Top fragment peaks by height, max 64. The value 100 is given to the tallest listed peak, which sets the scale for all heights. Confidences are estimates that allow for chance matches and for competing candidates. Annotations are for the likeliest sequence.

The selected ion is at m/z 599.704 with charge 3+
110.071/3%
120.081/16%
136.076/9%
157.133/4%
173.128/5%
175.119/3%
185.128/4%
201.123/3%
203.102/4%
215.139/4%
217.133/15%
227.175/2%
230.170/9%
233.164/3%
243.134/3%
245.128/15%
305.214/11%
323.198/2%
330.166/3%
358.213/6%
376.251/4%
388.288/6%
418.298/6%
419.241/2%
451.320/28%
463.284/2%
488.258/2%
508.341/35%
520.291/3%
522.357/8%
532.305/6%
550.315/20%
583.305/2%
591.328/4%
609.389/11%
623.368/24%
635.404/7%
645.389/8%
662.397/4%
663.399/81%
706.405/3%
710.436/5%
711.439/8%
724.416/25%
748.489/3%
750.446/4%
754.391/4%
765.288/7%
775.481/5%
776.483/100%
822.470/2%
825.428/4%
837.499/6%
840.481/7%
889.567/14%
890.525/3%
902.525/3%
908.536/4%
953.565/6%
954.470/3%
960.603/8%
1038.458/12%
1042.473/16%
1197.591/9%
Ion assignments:
y1 +K[TMTpro]	451.320
y2 +G	508.341
y3 +D	623.368
y4 +T	724.416
y5 +L	837.499
y6 +A	908.536
b1 +[TMTpro]-A	376.251
b2 +S	463.284
b3 +S	550.315
b4 +I	663.399
b5 +I	776.483
b6 +I	889.567
b7 +A	960.603
y4-H2O	706.405
y6-H2O	890.525
b3-H2O	532.305
b4-H2O	645.389
a4	635.404
a5	748.489
internal IA-CO	157.133
internal SI-CO	173.128
internal IA	185.128
internal SI	201.123
internal LT	215.139
internal II	227.175
internal LTD	330.166
whole tag	305.214
Likeliest peptide: [TMTpro]-ASSIIIALTDGK[TMTpro] [99%]
Molecular formula: C68[13C]14H143N15[15N]4O24; Calculated monoisotopic mass: 1796.0904 Da; Matched intensity: 64%; Cleavages seen: 11 of 11; Organism: Mus musculus; Neutral mass: 1796.090 Da; Order not shown by the fragments: none

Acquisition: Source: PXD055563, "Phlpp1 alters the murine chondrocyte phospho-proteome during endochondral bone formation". The origin of the sample is Mus musculus. Proteolysis was carried out with trypsin. Instrument | Orbitrap Fusion Lumos.